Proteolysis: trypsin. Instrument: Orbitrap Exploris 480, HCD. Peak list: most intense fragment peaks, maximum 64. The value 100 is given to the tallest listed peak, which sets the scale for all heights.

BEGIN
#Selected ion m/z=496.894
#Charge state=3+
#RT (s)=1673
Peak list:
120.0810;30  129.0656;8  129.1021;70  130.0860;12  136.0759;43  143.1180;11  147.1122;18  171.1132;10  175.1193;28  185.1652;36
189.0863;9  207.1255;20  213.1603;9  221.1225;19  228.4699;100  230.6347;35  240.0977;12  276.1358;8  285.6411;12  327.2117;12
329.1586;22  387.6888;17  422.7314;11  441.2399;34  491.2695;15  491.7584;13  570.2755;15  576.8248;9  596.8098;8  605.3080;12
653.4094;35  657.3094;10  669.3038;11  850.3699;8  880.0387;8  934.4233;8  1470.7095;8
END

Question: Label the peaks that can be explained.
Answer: Imm-F 120.0810, y1-H2O 129.1021, y1-NH3 130.0860, Imm-Y 136.0759, y1 147.1122, b3++ 221.1225, y2-H2O 276.1358, b4++ 285.6411, b5++ 329.1586, b3 441.2399, b4 570.2755, y5-CH4SO 605.3080, b5 657.3094, y5 669.3038, b7 934.4233

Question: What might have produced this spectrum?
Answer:
1. RFHESYNFNM[Oxidation]K (99%)

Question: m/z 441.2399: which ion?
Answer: m/z 441.2399 is identified as b3, representing the first 3 residues (RFH), charge 1+.